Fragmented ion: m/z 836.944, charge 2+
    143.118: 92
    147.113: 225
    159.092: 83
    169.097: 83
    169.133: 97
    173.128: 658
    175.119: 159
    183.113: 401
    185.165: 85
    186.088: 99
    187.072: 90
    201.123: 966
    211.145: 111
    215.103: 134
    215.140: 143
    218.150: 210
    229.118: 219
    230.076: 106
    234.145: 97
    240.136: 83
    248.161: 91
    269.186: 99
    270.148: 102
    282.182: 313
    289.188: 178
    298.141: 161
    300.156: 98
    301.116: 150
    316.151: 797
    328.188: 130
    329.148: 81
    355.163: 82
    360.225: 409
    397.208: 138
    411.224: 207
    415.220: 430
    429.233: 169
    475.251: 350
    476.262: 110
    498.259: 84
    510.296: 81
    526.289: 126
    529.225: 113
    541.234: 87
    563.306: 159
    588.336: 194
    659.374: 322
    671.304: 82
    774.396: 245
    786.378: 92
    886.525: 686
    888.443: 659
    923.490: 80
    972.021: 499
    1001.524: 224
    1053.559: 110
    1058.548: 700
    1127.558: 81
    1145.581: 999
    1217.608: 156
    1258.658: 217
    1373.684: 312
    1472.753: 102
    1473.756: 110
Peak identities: 147.11 (y1 +K), 218.15 (y2 +A), 289.19 (y3 +A), 360.23 (y4 +A), 475.25 (y5 +D), 588.34 (y6 +L), 659.37 (y7 +A), 774.40 (y8 +D), 888.44 (y9 +N), 1001.52 (y10 +I), 1058.55 (y11 +G), 1145.58 (y12 +S), 1258.66 (y13 +L), 1373.68 (y14 +D), 1472.75 (y15 +V), 201.12 (b2 +VT), 415.22 (b4 +VD), 1127.56 (y12-H2O), 183.11 (b2-H2O), 282.18 (b3-H2O), 397.21 (b4-H2O), 510.30 (b5-H2O), 173.13 (a2), 187.07 (int DA), 215.10 (int VD), 229.12 (int DL), 230.08 (int ND), 298.14 (int TVD-H2O), 300.16 (int DAL), 301.12 (int NDA), 316.15 (int TVD), 328.19 (int VDL), 329.15 (int DAAA), 429.23 (int TVDL), 1473.76 (y15+i)
Peptide call: VTVDLSGINDALDAAAK [secure]
PTMs: none; Elemental formula: C71H121N19O27; Calculated mass: 1671.8679 Da; Share of listed intensity explained: 72%; Backbone bonds with an ion: 15 of 16; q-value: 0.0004

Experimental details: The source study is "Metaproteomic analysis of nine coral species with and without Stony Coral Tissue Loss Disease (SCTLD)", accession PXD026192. Recorded for this sample: organism: Pseudodiploria strigosa; material: coral nubbin (tissue with skeleton). The digest was prepared with trypsin. Data acquired on Orbitrap Fusion Lumos.